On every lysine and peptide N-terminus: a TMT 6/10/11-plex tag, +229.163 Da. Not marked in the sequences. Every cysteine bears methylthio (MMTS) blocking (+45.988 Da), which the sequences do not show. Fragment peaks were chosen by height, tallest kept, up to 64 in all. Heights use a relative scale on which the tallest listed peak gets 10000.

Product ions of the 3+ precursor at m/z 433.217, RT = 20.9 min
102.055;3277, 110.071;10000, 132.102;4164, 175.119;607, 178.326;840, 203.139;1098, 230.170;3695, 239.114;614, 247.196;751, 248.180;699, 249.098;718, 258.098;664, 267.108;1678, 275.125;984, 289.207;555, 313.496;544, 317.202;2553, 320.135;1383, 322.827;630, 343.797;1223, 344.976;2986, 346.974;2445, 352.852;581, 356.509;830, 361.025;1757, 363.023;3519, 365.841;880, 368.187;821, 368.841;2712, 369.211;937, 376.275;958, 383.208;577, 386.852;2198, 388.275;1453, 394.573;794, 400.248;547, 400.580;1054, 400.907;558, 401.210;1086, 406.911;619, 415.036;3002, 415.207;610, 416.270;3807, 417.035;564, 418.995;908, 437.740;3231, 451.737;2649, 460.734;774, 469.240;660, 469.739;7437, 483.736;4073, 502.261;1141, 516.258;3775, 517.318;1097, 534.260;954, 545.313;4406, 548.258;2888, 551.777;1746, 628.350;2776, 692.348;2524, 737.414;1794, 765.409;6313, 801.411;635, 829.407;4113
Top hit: SVEM[+15.9949]HHEAL
Probability: 99%
Mods: oxidation on M4 | Elemental formula: C52[13C]4H89N14[15N]O18S | Share of listed intensity explained: 48% | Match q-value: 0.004 | Neutral mass: 1296.629 Da | Peptide ends: one end was not made by the enzyme | Residues the ladder does not order: none
Explained peaks: 102.055 imm(E), 110.071 imm(H), 132.102 y1, 203.139 y2, 230.170 whole tag, 289.207 a1, 317.202 b1, 388.275 a2, 415.207 b5^2, 416.270 b2, 469.240 y4, 483.736 b6^2, 517.318 a3, 545.313 b3, 548.258 b7^2, 628.350 b4-CH4SO, 692.348 b4, 765.409 b5-CH4SO, 801.411 a5, 829.407 b5

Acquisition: The sample derives from Mus musculus. Sample details: strain: C57BL/6J; material: quadriceps muscle; extract: TiO2 phosphopeptide enrichment (acetyl-lysine flow-through); sex: female; mixed groups: young, aged, aged + Corylin, pooled reference. Digestion of the proteins employed trypsin. Acquisition was done on Orbitrap Fusion Lumos.